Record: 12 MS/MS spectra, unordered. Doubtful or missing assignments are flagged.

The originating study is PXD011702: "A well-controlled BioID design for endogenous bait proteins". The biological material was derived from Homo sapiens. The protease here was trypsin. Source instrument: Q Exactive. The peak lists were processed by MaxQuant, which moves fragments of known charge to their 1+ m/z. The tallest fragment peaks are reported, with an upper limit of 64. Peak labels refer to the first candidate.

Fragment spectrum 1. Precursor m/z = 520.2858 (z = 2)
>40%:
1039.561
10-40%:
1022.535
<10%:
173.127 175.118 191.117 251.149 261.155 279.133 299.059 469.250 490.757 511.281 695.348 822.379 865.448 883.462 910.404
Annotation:
175.118,y1
883.462,y8
469.250,b4
695.348,b6
865.448,b8
511.281,p-18(2+)
1039.561,p
Interpretation: RPSQPEGLR
Assignment confidence: fairly high
Lower-ranked matches: -
Backbone bonds with an ion: 4 of 8
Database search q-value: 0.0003

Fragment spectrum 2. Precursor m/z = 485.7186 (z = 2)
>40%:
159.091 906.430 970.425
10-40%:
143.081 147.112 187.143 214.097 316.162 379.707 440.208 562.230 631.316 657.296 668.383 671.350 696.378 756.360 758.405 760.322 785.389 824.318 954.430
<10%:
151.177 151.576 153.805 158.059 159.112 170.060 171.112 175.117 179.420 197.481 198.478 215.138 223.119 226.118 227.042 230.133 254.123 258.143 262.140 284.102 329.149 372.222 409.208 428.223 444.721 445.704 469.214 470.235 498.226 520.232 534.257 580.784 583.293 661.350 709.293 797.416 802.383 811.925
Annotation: nothing assigned
Interpretation: no reliable match

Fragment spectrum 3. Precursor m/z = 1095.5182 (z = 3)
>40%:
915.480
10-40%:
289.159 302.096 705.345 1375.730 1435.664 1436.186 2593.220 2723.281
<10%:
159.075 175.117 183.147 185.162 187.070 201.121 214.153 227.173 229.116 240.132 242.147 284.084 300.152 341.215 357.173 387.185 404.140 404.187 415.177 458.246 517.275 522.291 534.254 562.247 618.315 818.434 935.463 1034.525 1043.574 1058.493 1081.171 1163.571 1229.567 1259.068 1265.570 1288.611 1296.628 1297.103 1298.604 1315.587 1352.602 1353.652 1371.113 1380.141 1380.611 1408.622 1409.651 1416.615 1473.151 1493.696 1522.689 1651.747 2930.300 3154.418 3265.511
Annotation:
175.117,y1
289.159,y2
404.187,y3
517.275,y4
618.315,y5
705.345,y6
818.434,y7
915.480,y8
458.246,y8(2+)
1043.574,y9
522.291,y9(2+)
1375.730,y12
1296.628,y23(2+)
2723.281,y24
1435.664,y25(2+)
187.070,b2
302.096,b3
415.177,b4
562.247,b5
284.084,b3-18
159.075,a2
387.185,a4
534.254,a5
201.121,int. IS
214.153,int. IQ-28
229.116,int. DL
242.147,int. IQ
300.152,int. VEA
341.215,int. QLV
Interpretation: GEDLFMCM[Oxidation]D[Dehydrated]IQLVEALCGFQKPISTLDNR
Assignment confidence: low
Lower-ranked matches: GEDLFMCM[Oxidation]DIQLVE[Dehydrated]ALCGFQKPISTLDNR - very low; GEDLFM[Oxidation]CMD[Dehydrated]IQLVEALCGFQKPISTLDNR - very low

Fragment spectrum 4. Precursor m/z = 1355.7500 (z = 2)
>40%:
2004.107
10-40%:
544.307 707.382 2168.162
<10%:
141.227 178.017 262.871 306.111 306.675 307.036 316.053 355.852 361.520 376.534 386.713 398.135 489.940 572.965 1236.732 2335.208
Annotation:
1236.732,y12
2004.107,y19
544.307,b5
707.382,b6
Interpretation: PSLFVYPEESLVIGSSTLFSALLIK
Assignment confidence: low
Lower-ranked matches: -

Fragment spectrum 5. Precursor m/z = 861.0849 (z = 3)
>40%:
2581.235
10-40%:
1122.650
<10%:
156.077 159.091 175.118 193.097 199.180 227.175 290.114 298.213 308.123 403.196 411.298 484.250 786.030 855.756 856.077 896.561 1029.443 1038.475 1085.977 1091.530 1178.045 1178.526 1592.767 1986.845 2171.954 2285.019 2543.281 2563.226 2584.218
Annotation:
175.118,y1
1091.530,y10
1986.845,y18
1029.443,y19(2+)
1085.977,y20(2+)
1178.045,y22(2+)
227.175,b2
298.213,b3
411.298,b4
199.180,a2
2581.235,p
Interpretation: LIALLANGEFHSGEQLGETLGMSR, carrying a calcium ion in place of two protons (+37.947 Da) at an undetermined site
Assignment confidence: low
Lower-ranked matches: -

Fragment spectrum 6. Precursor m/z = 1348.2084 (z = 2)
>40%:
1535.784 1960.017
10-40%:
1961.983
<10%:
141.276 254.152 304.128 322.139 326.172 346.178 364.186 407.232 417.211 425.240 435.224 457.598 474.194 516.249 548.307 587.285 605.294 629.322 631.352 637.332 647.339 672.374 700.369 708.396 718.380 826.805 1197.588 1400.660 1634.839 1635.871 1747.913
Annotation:
1197.588,y10
1535.784,y13
1634.839,y14
1960.017,y17
322.139,b3
435.224,b4
304.128,b3-18
417.211,b4-18
605.294,b6-18
718.380,b7-18
326.172,int. LPD
346.178,int. SYL-18
364.186,int. SYL
425.240,int. PDLV
Interpretation: ASYLSTLPDLVPQLGTLYQLMESR
Assignment confidence: fairly high
Lower-ranked matches: -
Backbone bonds with an ion: 6 of 23
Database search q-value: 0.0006

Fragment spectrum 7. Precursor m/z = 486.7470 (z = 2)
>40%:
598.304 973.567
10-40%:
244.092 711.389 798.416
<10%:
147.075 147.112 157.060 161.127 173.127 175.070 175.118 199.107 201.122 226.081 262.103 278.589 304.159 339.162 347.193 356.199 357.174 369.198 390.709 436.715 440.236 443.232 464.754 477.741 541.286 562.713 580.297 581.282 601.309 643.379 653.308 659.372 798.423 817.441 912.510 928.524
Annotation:
175.118,y1
369.198,y3
440.236,y4
541.286,y5
598.304,y6
711.389,y7
356.199,y7(2+)
798.423,y8
443.232,y9(2+)
175.070,b2
262.103,b3
580.297,y6-18
581.282,y6-17
347.193,y7-18(2+)
390.709,y8-18(2+)
157.060,b2-18
244.092,b3-18
357.174,b4-18
147.075,a2
477.741,p-18(2+)
173.127,int. SL-28
201.122,int. SL
Interpretation: SSSLGTAGHR
Assignment confidence: high
Lower-ranked matches: -
Backbone bonds with an ion: 8 of 9
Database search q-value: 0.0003

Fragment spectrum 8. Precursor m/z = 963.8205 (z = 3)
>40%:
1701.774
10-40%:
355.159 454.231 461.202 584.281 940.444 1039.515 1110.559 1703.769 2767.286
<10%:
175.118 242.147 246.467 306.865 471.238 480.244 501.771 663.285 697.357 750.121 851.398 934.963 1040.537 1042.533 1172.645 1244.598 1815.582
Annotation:
175.118,y1
584.281,y4
697.357,y5
940.444,y7
1039.515,y8
1110.559,y9
242.147,b2
1040.537,b9-18
355.159,int. PQE
461.202,int. PTFD
Interpretation: QLISYPQEVIPTFDM[Oxidation]AVNEIFFDR at M+1
Assignment confidence: fairly high
Lower-ranked matches: -
Backbone bonds with an ion: 7 of 23
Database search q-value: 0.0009

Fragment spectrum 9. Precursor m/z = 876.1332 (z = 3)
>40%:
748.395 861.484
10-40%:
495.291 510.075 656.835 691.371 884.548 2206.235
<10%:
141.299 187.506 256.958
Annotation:
691.371,y6
748.395,y7
861.484,y8
Interpretation: SKPEFLETVFLLETMLGGPQYVK
Assignment confidence: low
Lower-ranked matches: -

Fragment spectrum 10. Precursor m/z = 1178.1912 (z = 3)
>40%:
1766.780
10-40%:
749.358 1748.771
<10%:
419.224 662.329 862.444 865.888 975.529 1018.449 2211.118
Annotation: nothing assigned
Interpretation: unknown

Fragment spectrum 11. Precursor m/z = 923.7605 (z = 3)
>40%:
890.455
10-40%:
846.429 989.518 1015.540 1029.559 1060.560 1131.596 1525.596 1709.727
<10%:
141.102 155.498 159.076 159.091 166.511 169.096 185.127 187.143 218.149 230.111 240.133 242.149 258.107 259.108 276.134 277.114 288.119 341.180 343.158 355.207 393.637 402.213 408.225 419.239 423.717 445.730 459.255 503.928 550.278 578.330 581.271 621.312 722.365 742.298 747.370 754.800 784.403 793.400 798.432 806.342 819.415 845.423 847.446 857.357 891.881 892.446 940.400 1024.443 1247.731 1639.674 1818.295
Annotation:
419.239,y3
550.278,y4
621.312,y5
722.365,y6
793.400,y7
890.455,y8
445.730,y8(2+)
989.518,y9
1060.560,y10
1131.596,y11
581.271,b5
1525.596,b13
1709.727,b15
940.400,b17(2+)
1024.443,b19(2+)
402.213,y3-17
141.102,int. PA-28
169.096,int. PA
185.127,int. LA
242.149,int. AAV
341.180,int. PATA
Interpretation: HSQDLAFLSMLNDIAAVPATAMPFR with an iron(III) ion in place of three protons (+52.911 Da); the site is not settled
Assignment confidence: low
Lower-ranked matches: -

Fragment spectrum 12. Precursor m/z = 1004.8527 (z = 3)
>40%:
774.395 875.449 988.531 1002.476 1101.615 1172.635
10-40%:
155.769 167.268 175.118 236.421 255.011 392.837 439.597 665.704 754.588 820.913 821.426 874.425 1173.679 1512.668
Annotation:
175.118,y1
774.395,y6
875.449,y7
988.531,y8
1101.615,y9
1172.635,y10
874.425,b8
Interpretation: WISASVTEPLEQVEAEAALLTEEVLER
Assignment confidence: fairly high
Lower-ranked matches: -
Backbone bonds with an ion: 7 of 26
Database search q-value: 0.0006